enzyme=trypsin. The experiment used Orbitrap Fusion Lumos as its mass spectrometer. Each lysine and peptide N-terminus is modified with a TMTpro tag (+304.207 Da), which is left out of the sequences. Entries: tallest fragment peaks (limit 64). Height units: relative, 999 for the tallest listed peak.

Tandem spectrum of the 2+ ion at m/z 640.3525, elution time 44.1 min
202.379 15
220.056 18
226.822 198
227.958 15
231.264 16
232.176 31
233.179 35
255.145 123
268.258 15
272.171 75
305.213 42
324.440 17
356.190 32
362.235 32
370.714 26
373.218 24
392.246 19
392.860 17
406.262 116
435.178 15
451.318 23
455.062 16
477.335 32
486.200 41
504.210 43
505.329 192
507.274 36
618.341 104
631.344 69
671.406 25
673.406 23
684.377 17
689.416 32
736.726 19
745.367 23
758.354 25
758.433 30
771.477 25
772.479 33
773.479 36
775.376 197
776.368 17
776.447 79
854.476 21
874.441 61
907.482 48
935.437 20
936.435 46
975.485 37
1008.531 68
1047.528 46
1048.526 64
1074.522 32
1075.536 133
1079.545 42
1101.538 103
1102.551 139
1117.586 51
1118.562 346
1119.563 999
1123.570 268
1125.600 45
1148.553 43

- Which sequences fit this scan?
  TVPSSMTPR (confident)

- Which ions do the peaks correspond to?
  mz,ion
775.376,y7
505.329,b2
255.145,y2-17
406.262,b1
776.447,b5
272.171,y2
631.344,precursor-18^2
1008.531,b7
874.441,y8
907.482,b6
504.210,internal-PSSMT
305.213,cleaved tag
689.416,b4
477.335,a2
356.190,y3-17
758.433,b5-18
758.354,y7-17
671.406,b4-18
373.218,y3

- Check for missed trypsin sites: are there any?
  No, none.

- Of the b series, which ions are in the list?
  b1, b2, b4, b5, b6 and b7.

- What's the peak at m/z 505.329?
  m/z 505.329 is b2: the first 2 residues (TV), charge 1+.

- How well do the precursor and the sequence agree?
  m/z calculated: 640.3536. Resulting error: -1.7 ppm.